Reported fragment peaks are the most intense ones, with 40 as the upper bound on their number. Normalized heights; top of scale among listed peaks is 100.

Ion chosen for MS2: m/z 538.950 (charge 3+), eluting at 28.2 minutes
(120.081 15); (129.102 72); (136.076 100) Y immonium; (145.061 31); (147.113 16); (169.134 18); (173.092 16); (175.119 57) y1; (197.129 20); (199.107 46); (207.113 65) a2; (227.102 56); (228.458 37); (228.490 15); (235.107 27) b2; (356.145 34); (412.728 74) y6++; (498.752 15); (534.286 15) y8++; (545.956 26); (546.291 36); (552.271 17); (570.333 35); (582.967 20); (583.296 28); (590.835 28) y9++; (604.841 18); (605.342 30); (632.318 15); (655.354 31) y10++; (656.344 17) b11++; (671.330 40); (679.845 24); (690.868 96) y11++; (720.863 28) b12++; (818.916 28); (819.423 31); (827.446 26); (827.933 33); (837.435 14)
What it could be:
  AYAELKDLRNHER	confident
Modified residues: none
Calculated monoisotopic mass: 1613.8274 Da
Intensity explained: 40%
Bond coverage: 7 of 12
Protein match: Zinc finger protein 668 (ZNF668, Q96K58)
Position in protein: 204-216
Species: Homo sapiens
Neutral mass: 1613.828 Da
Order not fixed by the main ion series: A1-Y2, K6-D7, L8-H11

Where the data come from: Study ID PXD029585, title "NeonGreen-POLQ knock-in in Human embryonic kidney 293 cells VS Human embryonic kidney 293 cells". Source organism: Homo sapiens. Sample details: strain: HEK-293T; material: nuclear extract; extract: mNeonGreen-Trap immunoprecipitation. The peptides come from proteins digested with trypsin. Tandem mass spectra were obtained on Orbitrap Exploris 480 by means of HCD fragmentation.